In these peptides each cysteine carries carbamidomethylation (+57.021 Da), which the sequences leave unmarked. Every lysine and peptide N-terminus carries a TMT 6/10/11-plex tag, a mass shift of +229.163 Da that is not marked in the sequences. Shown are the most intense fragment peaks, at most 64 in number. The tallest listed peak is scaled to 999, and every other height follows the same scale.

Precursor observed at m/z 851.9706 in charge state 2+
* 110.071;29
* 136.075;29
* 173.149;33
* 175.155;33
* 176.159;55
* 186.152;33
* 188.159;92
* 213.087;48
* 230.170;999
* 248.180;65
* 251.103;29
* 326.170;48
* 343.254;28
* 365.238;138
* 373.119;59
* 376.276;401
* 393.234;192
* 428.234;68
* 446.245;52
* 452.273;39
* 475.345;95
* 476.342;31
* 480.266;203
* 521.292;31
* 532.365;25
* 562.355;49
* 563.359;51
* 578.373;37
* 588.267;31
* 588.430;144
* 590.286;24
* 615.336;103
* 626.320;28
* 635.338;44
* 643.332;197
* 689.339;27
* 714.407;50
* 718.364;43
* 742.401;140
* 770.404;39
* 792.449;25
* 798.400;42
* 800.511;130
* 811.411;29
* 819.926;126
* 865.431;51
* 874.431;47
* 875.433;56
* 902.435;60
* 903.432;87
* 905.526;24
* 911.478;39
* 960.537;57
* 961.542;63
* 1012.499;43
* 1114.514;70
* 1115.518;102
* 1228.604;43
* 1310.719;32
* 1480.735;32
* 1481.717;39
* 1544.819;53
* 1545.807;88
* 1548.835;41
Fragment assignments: 376.28 (y1) | 475.35 (y2) | 532.37 (y3) | 792.45 (y5) | 905.53 (y6) | 393.23 (b1) | 521.29 (b2) | 635.34 (b3) | 798.40 (b4) | 911.48 (b5) | 365.24 (a1) | 770.40 (a4) | 136.08 (imm. Y) | 230.17 (tag ion)
Best match: YQNYIMEGVK (90%)
Modifications: only the fixed ones
Formula: C72[13C]8H125N15[15N]2O21S
Monoisotopic mass: 1701.9166 Da
Precursor error: +5.9 ppm
Bonds covered: 8 of 9
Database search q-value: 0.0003
Observed mass: 1701.927 Da
Residues whose order the peaks leave open: M6-E7
Likely also present: YSYVCPDLVK, charge 2, m/z 851.47; its peaks: 480.27 (b2) | 588.43 (y3) | 643.33 (b3) | 742.40 (b4) | 800.51 (y5) | 960.54 (y6) | 1114.51 (b7)

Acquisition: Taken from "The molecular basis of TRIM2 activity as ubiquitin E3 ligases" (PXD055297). The study covers Homo sapiens and Mus musculus. The sample: method: TMT isobaric labelling, high pH reversed-phase fractionation, nanoLC-MS/MS DDA; fraction: fraction 3. The enzyme used for digestion was trypsin. The data were collected using HCD fragmentation.